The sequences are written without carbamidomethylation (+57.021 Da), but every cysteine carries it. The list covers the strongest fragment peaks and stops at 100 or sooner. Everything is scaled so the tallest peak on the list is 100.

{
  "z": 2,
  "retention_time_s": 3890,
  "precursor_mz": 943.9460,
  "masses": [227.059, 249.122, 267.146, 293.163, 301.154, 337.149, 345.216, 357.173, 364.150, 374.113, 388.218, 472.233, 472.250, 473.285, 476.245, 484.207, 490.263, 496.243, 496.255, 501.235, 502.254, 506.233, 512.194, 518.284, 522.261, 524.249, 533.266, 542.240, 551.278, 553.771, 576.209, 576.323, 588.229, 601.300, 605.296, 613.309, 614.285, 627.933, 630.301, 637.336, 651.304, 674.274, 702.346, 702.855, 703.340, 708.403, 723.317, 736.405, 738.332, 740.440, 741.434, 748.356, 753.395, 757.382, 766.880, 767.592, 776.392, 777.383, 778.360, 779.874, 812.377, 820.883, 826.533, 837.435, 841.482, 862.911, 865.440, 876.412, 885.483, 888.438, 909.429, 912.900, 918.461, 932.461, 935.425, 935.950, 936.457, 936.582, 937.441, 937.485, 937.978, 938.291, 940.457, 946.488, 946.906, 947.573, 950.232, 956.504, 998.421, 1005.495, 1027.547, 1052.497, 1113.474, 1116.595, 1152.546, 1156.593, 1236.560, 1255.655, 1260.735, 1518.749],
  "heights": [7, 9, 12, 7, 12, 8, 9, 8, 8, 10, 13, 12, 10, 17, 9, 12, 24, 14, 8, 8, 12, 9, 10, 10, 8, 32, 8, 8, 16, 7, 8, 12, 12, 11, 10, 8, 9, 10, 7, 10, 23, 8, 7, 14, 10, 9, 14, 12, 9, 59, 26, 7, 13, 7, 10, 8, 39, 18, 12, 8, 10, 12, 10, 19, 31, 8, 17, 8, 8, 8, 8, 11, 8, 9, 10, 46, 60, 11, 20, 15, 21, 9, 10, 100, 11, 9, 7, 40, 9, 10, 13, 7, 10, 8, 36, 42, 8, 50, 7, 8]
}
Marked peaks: y4 551.278 | y6 +PQ 776.392 | y10 1236.560 | b5 651.304 | b6 +S 738.332 | b8 +ME 998.421 | y4-H2O 533.266 | a2 267.146 | precursor-NH3^2 935.425
Proposed sequence: FFQDISMEIPQEFQK
Certainty: very weak
Precursor neutral mass: 1885.877 Da

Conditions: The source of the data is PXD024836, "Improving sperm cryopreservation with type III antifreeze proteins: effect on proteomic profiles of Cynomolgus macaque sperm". Sample conditions: organism: Macaca fascicularis; material: sperm. Digested with trypsin. Instrument of acquisition: timsTOF Pro.